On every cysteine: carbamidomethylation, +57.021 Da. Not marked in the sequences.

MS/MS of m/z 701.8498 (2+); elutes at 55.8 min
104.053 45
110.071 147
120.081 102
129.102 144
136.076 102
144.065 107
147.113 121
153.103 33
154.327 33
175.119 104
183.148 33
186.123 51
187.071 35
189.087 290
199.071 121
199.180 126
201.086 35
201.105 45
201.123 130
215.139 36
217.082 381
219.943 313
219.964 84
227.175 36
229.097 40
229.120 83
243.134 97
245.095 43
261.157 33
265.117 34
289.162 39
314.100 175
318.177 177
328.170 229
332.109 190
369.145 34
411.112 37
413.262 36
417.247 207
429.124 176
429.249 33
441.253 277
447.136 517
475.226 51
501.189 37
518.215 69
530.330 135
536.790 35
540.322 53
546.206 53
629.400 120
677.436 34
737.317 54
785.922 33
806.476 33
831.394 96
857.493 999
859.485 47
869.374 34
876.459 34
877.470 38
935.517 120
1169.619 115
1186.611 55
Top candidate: DTDDVPMVLVGNK, 0.99
PTMs: none
Monoisotopic mass: 1401.6810 Da
Precursor mass error: +2.9 ppm
Intensity explained: 62%
Bonds covered: 10 of 12
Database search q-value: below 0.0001
Order taken from the database: D1-T2, P6-M7
Peak assignments: M immonium at 104.05, y1-H2O at 129.10, y1 at 147.11, a2 at 189.09, b2-H2O at 199.07, b2 at 217.08, y2 at 261.16, b3-H2O at 314.10, y3 at 318.18, int(VPM) at 328.17, b3 at 332.11, y4 at 417.25, b4-H2O at 429.12, y8++ at 429.25, int(PMVL) at 441.25, b4 at 447.14, y5 at 530.33, int(PMVLV) at 540.32, b5 at 546.21, y6 at 629.40, y8 at 857.49, y11 at 1186.61

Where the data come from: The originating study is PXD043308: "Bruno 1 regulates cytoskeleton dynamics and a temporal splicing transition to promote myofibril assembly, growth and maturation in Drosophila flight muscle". The sample is from Drosophila melanogaster. Recorded for this sample: material: flight muscle. enzyme=trypsin. MS/MS on Q Exactive HF, fragmentation by HCD.